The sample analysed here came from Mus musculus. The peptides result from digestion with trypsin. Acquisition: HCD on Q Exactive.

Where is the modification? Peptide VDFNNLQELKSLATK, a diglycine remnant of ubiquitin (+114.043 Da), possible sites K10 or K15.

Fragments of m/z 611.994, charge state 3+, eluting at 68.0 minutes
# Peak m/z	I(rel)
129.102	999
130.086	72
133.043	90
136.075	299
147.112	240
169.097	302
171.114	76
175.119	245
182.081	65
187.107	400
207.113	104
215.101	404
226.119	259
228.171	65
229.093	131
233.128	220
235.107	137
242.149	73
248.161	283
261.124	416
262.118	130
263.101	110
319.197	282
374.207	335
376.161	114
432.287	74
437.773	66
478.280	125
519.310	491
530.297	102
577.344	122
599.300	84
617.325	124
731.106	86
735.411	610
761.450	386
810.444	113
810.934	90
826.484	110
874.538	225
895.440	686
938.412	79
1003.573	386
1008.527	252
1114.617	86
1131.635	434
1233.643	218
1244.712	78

Modification site K10, peptide VDFNNLQELK[GG]SLATK. A fit to y_2 at 248.161, y_3 at 319.197 and y_5 at 519.310 is obtained with K10 and not with K15.

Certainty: 99%
Ion assignments: y_1-18 = 129.102, y_1-17 = 130.086, y_1 = 147.112, a_2 = 187.107, b_2 = 215.101, y_2 = 248.161, y_3 = 319.197, FNN internal = 376.161, y_4 = 432.287, y_7^2 = 437.773, y_5 = 519.310, y_6 = 761.450, y_13^2 = 810.444, y_7 = 874.538, y_8 = 1003.573, y_9-17 = 1114.617, y_9 = 1131.635, y_10 = 1244.712